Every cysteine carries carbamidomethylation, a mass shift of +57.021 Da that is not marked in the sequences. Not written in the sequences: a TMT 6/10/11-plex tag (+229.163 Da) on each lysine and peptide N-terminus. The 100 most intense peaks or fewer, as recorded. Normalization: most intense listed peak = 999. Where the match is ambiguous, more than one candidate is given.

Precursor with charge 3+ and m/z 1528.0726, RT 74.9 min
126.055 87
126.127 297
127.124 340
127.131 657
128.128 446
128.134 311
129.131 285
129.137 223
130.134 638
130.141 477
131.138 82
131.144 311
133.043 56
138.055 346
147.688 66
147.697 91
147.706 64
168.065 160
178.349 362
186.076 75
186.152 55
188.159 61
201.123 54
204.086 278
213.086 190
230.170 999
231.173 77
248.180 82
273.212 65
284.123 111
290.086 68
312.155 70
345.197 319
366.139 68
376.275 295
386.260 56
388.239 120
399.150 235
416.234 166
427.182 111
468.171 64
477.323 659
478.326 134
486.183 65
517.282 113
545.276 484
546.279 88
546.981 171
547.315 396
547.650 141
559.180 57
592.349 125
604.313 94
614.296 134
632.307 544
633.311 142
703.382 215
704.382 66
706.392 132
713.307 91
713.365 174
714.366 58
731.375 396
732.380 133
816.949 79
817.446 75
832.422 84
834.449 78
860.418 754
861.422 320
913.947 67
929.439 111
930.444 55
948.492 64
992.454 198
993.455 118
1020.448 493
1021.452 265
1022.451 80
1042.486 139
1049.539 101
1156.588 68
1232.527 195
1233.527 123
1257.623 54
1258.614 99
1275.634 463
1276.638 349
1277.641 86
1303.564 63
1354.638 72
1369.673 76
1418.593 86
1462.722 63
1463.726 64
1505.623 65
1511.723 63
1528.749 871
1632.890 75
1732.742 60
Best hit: DAESVECPDADSLNIPDVDEEGYSIKPETNQNDTK
How sure: 0.90
Modified residues: only the fixed ones; Formula: C184[13C]12H308N45[15N]3O75S; Explained intensity: 77%; Cleavages seen: 21 of 34; Protein: F-BAR domain only protein 2 (FCHO2, Q0JRZ9); Location: 301-335; Neutral mass: 4581.196 Da; Order not shown by the fragments: P8-D9, L13-N14, I15-I25, P27-E28
Assignments: 230.170 whole tag, 860.418 b6, 477.323 y2, 127.131 tag reporter, 130.134 tag reporter, 632.307 b4, 1020.448 b7, 545.276 b3, 130.141 tag reporter, 1275.634 y9, 128.128 tag reporter, 731.375 b5, 1276.638 y9 13C, 127.124 tag reporter, 861.422 b6 13C, 345.197 b1, 128.134 tag reporter, 131.144 tag reporter, 126.127 tag reporter, 376.275 y1, 129.131 tag reporter, 1021.452 b7 13C, 399.150 int PDAD, 129.137 tag reporter, 703.382 a5, 992.454 a7, 1232.527 b9, 213.086 int PD, 713.365 b5-H2O, 416.234 b2, 633.311 b4 13C, 614.296 b4-H2O, 478.326 y2 13C, 732.380 b5 13C, 706.392 y4, 592.349 y3, 1233.527 b9 13C, 388.239 a2, 993.455 a7 13C, 517.282 a3, 284.123 int PDA, 427.182 int PDVD, 1049.539 y7, 1258.614 y9-NH3, 604.313 a4, 546.279 b3 13C, 1277.641 y9 13C2, 1418.593 b11, 832.422 a6, 131.138 tag reporter, 1022.451 b7 13C2, 816.949 y10++, 834.449 y5, 231.173 whole tag 13C, 817.446 y10++ 13C, 1632.890 y10, 312.155 int PDV, 704.382 a5 13C, 486.183 int PDADS, 1505.623 b12, 948.492 y6, 1303.564 b10, 1732.742 b14, 714.366 b5-H2O 13C, 133.043 imm C(cam), 1257.623 y9-H2O, 201.123 int SL

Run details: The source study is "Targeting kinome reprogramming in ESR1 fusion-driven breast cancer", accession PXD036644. Species listed for the study: Homo sapiens and Mus musculus. Recorded for this sample: material: patient-derived xenograft tumor; clinical group: ER-positive breast cancer; fraction: 05. Digestion: trypsin. Instrument = LTQ Orbitrap; fragmentation = HCD.